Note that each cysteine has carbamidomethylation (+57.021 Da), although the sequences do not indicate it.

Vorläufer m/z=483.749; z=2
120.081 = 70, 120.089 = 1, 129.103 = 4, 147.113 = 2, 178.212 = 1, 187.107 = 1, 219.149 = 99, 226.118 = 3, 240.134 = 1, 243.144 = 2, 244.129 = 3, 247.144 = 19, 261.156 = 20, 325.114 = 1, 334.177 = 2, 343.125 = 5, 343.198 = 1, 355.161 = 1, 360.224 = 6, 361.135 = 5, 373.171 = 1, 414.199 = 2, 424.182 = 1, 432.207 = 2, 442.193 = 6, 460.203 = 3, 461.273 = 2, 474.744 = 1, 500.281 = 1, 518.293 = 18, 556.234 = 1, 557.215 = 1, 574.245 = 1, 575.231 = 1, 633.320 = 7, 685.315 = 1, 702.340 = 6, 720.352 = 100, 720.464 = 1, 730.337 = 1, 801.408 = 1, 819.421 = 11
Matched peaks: 147.113 -> y1 | 261.156 -> y2 | 360.224 -> y3 | 461.273 -> y4 | 518.293 -> y5 | 633.320 -> y6 | 720.352 -> y7 | 819.421 -> y8 | 247.144 -> b2 | 334.177 -> b3 | 129.103 -> y1-H2O | 243.144 -> y2-H2O | 244.129 -> y2-NH3 | 343.198 -> y3-NH3 | 500.281 -> y5-H2O | 702.340 -> y7-H2O | 801.408 -> y8-H2O | 219.149 -> a2 | 474.744 -> prec-H2O^2 | 187.107 -> internal VS | 361.135 -> internal SDGT | 373.171 -> internal DGTV | 120.081 -> immonium F
Top hit: FVSDGTVNK - low, 60%; FVSDGSINK - very low, 35%
More than one peptide fits the precursor and some of the fragments.
Measured neutral mass: 965.483 Da

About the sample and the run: Sample conditions: run type: standard; material: synthetic tryptic peptide pool. Precursors were fragmented using HCD; instrument: Orbitrap Fusion ETD. These are synthetic peptides, not a digest.